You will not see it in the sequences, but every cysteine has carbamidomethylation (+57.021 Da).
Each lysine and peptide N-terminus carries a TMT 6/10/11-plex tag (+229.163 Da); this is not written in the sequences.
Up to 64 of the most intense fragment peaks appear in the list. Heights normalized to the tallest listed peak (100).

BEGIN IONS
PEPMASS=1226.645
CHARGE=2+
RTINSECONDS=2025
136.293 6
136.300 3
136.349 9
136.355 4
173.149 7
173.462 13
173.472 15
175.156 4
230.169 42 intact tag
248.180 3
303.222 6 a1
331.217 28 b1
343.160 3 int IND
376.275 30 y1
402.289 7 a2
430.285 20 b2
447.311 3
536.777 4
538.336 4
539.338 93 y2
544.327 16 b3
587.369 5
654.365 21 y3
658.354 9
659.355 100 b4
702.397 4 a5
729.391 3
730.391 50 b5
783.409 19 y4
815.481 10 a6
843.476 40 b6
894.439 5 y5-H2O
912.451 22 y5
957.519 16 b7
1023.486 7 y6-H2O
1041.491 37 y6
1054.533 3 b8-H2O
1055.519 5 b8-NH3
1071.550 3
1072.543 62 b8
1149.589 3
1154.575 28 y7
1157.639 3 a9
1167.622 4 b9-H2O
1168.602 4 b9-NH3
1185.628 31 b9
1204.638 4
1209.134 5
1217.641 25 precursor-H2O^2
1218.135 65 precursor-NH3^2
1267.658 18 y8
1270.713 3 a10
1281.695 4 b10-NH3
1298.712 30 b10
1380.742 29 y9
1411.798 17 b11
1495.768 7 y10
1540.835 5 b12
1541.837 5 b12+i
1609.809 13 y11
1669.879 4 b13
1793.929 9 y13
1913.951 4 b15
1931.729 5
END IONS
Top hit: TVNDAINDLLIEEEDYK 0.99
Modifications: only the fixed ones
Chemical formula: C102[13C]8H176N22[15N]2O38
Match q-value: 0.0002
Species: Chaetomium thermophilum
Order not shown by the fragments: none

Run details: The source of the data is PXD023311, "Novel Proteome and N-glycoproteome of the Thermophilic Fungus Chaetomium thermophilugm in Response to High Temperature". Species: Thermochaetoides thermophila. Proteins were digested with trypsin. Fragmentation: HCD; instrument: Q Exactive Plus.